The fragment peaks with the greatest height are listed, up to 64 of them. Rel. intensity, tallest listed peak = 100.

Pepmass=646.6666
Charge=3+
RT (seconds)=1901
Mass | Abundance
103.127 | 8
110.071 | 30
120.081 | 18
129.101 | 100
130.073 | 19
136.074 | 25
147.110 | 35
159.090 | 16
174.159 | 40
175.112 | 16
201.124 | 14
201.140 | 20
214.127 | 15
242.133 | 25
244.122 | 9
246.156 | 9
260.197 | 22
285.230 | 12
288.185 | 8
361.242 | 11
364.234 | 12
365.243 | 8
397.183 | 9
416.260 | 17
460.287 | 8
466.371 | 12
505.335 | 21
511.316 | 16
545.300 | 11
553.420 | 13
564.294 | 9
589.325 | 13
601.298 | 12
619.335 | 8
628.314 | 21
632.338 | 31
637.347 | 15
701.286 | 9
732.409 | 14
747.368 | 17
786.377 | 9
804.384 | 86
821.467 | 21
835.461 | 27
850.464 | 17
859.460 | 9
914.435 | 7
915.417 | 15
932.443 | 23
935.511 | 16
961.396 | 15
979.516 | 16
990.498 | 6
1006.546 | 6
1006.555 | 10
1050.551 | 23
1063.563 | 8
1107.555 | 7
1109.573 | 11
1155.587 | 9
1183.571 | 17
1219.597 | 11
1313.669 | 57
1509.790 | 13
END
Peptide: LLHWSIANAQGDSEAVAR
Certainty: 99%
Modifications: none
Chemical formula: C84H132N26O27
Calculated monoisotopic mass: 1936.9755 Da
Order not fixed by the main ion series: L1-H3, W4-S5, I6-A7, A15-V16, A17-R18
Interpreted peaks: 804.38 y8 | 632.34 y6 | 110.07 imm H | 932.44 y9 | 821.47 b7 | 747.37 y7 | 416.26 y4 | 935.51 b8 | 159.09 imm W | 637.35 b5 | 915.42 y9-17 | 364.23 b3 | 545.30 y5 | 246.16 y2 | 786.38 y8-18 | 619.34 b5-18 | 914.44 y9-18 | 1006.55 b9

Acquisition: Enzyme: trypsin.